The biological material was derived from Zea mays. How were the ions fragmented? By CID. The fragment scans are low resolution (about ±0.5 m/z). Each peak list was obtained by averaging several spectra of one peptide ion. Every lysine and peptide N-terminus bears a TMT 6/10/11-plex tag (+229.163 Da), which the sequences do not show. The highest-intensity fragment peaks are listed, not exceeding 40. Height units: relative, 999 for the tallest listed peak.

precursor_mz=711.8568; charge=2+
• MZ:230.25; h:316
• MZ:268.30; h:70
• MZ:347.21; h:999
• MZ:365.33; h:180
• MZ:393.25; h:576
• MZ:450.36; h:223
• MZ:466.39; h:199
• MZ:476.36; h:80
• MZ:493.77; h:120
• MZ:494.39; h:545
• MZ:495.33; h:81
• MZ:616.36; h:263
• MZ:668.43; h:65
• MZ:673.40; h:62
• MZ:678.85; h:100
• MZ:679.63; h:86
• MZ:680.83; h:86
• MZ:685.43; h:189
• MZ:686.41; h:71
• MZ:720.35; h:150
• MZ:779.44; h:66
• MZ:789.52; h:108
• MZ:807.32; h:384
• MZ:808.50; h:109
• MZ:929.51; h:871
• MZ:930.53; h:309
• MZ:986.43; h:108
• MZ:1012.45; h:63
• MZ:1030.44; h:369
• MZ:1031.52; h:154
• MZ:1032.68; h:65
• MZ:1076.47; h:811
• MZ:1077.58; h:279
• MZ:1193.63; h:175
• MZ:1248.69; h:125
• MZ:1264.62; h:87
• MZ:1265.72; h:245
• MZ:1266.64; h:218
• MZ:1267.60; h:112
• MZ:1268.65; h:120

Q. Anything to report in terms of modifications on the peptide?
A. No reportable modification.

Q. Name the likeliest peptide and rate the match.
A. YTPESPGDATR
Match confidence: 99%
Next best: none found

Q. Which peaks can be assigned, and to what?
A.
347.21,y3
365.33,a1
393.25,b1
466.39,a2
476.36,b2-H2O
494.39,b2
495.33,b2 isotope
616.36,y6
685.43,y7-H2O
720.35,b4
779.44,a5
789.52,b5-H2O
807.32,b5
808.50,b5 isotope
929.51,y9
930.53,y9 isotope
1012.45,y10-H2O
1030.44,y10
1031.52,y10 isotope
1076.47,b8
1077.58,b8 isotope
1248.69,b10

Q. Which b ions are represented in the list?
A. b1, b2, b4, b5, b8 and b10.

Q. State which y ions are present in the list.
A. y3, y6, y9 and y10.

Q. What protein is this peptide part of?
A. Transketolase, chloroplastic (Q7SIC9), residues 359 to 369.